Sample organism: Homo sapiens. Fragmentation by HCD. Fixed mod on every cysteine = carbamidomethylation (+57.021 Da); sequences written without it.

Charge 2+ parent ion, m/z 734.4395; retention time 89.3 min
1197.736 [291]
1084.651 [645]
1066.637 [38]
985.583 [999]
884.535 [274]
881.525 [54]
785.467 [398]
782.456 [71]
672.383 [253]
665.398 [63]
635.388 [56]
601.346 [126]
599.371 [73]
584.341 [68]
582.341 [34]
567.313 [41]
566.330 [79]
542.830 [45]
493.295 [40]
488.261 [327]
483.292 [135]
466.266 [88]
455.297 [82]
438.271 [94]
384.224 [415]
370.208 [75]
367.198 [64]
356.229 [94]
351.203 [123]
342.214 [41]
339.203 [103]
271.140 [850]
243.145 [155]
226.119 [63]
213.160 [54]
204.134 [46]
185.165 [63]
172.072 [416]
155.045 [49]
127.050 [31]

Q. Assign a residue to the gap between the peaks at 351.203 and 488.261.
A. The interval measures 137.058 and matches histidine (H), residue mass 137.059.

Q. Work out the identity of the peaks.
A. 204.134 = y2 +GK; 351.203 = y3 +F; 488.261 = y4 +H; 601.346 = y5 +I; 672.383 = y6 +A; 785.467 = y7 +L; 884.535 = y8 +V; 985.583 = y9 +T; 493.295 = y9 2+; 1084.651 = y10 +V; 542.830 = y10 2+; 1197.736 = y11 +L; 599.371 = y11 2+; 172.072 = b2 +GN; 271.140 = b3 +V; 384.224 = b4 +L; 483.292 = b5 +V; 584.341 = b6 +T; 1066.637 = y10-H2O; 155.045 = b2-NH3; 367.198 = b4-NH3; 466.266 = b5-NH3; 566.330 = b6-H2O; 567.313 = b6-NH3; 665.398 = b7-H2O; 243.145 = a3; 356.229 = a4; 455.297 = a5; 185.165 = int VL-CO; 213.160 = int VL

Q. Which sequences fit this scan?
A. GNVLVTVLAIHFGK
Estimated confidence: confident
Close rivals: n/a

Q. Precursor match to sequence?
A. Calc. m/z 734.4377, error +2.4 ppm.

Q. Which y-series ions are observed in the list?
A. y2, y3, y4, y5, y6, y7, y8, y9, y10 and y11.

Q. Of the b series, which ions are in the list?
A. b2, b3, b4, b5 and b6.

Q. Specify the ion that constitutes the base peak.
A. For m/z 985.583, the assignment is y9: the last 9 residues (TVLAIHFGK), charge 1+.